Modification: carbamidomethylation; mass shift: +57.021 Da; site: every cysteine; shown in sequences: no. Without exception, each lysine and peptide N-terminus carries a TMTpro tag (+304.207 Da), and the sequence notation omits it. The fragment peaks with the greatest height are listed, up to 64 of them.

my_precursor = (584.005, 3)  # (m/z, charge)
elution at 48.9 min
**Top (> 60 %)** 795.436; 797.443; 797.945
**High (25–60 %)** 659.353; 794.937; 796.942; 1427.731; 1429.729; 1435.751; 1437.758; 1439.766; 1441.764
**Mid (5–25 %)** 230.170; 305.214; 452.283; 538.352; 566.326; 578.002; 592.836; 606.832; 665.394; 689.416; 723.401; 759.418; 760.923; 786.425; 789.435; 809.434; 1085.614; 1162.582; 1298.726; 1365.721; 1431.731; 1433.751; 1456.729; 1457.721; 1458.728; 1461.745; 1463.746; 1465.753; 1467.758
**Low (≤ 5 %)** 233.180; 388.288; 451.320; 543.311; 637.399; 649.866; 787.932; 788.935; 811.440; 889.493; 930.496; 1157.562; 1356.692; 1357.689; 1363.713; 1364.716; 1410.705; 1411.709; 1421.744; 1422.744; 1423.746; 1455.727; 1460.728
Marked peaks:
| m/z | ion |
|---|---|
| 1085.614 | y7 |
| 566.326 | b2 |
| 665.394 | b3 |
| 305.214 | tag ion |
| 538.352 | y2 |
| 578.002 | parent-H2O+++ |
| 1298.726 | y9 |
| 452.283 | b1 |
| 637.399 | a3 |
| 543.311 | y7++ |
| 649.866 | y9++ |
| 889.493 | y5 |
| 451.320 | y1 |
Sequence: FNVPVSLESK, carrying a sodium ion in place of a proton (+21.982 Da) at an undetermined site
Confidence: very low
Alternatives: nothing close

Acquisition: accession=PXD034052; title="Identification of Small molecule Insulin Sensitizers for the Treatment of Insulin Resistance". The sample material stems from Mus musculus. The study develops a luminescence-based high-throughput assay for GLUT4 translocation and identifies a small-molecule insulin sensitizer that acts through Unc119 proteins, independently of PPAR. Proteomics samples were TMTpro 16-plex labelled, pooled and fractionated, so each run holds a mix of conditions. The proteins were cleaved with trypsin. Instrument used: Orbitrap Eclipse. Fragmentation used: HCD.